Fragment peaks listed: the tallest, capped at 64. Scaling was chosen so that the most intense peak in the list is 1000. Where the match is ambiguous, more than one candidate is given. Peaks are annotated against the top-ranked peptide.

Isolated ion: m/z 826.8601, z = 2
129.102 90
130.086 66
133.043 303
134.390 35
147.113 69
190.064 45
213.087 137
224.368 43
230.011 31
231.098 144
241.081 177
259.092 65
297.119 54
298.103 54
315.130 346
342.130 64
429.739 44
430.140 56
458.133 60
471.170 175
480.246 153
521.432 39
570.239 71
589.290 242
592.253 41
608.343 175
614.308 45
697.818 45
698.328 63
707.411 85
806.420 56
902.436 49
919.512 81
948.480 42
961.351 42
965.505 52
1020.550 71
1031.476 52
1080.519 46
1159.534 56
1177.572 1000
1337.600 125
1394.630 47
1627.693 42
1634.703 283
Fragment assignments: 147.113 is y1 +K, 480.246 is y4 +GFE, 608.343 is y5 +K, 707.411 is y6 +V, 965.505 is y8 +EE, 1080.519 is y9 +D, 1177.572 is y10 +P, 589.290 is y10^2, 1337.600 is y11 +C(cam), 1394.630 is y12 +G, 697.818 is y12^2, 259.092 is b2 +EE, 129.102 is y1-H2O, 130.086 is y1-NH3, 948.480 is y8-NH3, 241.081 is b2-H2O, 298.103 is b3-H2O, 458.133 is b4-H2O, 231.098 is a2, 213.087 is internal PD, 342.130 is internal PDE, 430.140 is internal GC(cam)PD, 471.170 is internal PDEE, 570.239 is internal PDEEV, 133.043 is immonium C(cam)
Best hit: EEGC(cam)PDEEVKGFEK
Probability correct: 99%
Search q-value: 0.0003; Organism: Nematostella vectensis; Precursor neutral mass: 1651.706 Da

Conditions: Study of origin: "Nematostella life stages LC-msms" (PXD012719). Species of origin: Nematostella vectensis. enzyme=trypsin. The experiment used Q Exactive as its mass spectrometer. Fragment m/z values are singly charged equivalents where a charge could be assigned, and as recorded otherwise.